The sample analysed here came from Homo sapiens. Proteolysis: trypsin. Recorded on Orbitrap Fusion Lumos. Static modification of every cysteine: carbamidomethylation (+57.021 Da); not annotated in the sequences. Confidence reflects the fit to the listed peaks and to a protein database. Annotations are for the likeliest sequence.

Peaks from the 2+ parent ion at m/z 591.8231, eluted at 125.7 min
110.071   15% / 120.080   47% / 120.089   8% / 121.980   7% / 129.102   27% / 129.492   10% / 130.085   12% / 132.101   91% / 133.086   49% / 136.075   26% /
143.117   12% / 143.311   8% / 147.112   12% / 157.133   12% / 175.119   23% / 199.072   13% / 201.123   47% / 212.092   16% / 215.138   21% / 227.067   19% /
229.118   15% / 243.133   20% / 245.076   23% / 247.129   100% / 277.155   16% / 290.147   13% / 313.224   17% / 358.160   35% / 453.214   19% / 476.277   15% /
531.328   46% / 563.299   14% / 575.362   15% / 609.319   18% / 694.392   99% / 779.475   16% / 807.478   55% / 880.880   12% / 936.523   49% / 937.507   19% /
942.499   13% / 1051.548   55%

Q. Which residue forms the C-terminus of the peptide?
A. Leucine or isoleucine (L/I).

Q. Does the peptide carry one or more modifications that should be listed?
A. None to report.

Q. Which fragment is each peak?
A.
y2 247.129
b6 694.392
y1 132.101
b7 807.478
b9 1051.548
b8 936.523
immonium F 120.080
b5 531.328
y3-H2O 358.160
immonium Y 136.075
ED internal 245.076
LE-CO internal 215.138
LE internal 243.133
ED-H2O internal 227.067
AFAY internal 453.214
b3 313.224
YL internal 277.155
y2-H2O 229.118

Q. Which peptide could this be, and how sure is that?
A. KLAFAYLEDL
Match confidence: near certain, 99%

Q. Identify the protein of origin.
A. Vesicle-trafficking protein SEC22b (SEC22B, O75396), residues 82 to 91.

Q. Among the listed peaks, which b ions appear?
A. b3, b5, b6, b7, b8 and b9.

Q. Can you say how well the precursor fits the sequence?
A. The mass error is -1.3 ppm, as the calculated m/z is 591.8239.